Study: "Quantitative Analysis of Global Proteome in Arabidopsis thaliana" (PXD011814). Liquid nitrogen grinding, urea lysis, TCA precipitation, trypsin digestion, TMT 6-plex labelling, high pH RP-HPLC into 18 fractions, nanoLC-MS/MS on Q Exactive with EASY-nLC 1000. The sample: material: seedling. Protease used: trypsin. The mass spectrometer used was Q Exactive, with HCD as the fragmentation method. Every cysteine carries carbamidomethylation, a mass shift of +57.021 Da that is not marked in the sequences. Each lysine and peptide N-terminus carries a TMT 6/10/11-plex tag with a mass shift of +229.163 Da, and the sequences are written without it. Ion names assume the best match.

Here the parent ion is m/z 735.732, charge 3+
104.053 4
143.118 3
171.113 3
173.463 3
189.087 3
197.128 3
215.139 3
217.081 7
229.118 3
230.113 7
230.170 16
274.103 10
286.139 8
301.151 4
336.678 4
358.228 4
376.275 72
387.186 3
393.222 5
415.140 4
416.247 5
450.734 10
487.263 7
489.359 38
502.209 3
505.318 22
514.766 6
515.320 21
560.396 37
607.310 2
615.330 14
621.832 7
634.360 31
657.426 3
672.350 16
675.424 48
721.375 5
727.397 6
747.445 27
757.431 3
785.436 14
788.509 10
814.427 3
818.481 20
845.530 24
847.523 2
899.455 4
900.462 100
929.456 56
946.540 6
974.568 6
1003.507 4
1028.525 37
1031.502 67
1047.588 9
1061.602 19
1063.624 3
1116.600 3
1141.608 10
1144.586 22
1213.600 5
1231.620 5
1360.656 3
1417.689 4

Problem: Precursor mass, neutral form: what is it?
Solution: The value is 2204.174 Da, the product of (m/z − 1.00728) and 3.

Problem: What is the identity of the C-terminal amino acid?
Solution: K, lysine.

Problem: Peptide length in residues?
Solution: Its length is 16 residues.

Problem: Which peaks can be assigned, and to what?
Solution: 104.053 is immonium M, 143.118 is GL-CO internal, 171.113 is GL internal, 189.087 is SE-CO internal, 217.081 is SE internal, 229.118 is LD internal, 230.170 is whole tag, 274.103 is SEG internal, 286.139 is GLD internal, 358.228 is b1+, 376.275 is y1+, 387.186 is ISEG internal, 489.359 is y2+, 560.396 is y3+, 615.330 is b3+, 672.350 is b4+, 675.424 is y4+, 785.436 is b5+, 788.509 is y5+, 845.530 is y6+, 900.462 is b6+, 974.568 is y7+, 1003.507 is a7+, 1031.502 is b7+, 1061.602 is y8+, 1144.586 is b8+, 1213.600 is b9-H2O+, 1231.620 is b9+, 1360.656 is b10+, 1417.689 is b11+

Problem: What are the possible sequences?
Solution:
#1 QEQGLDMISEGLDALK, confident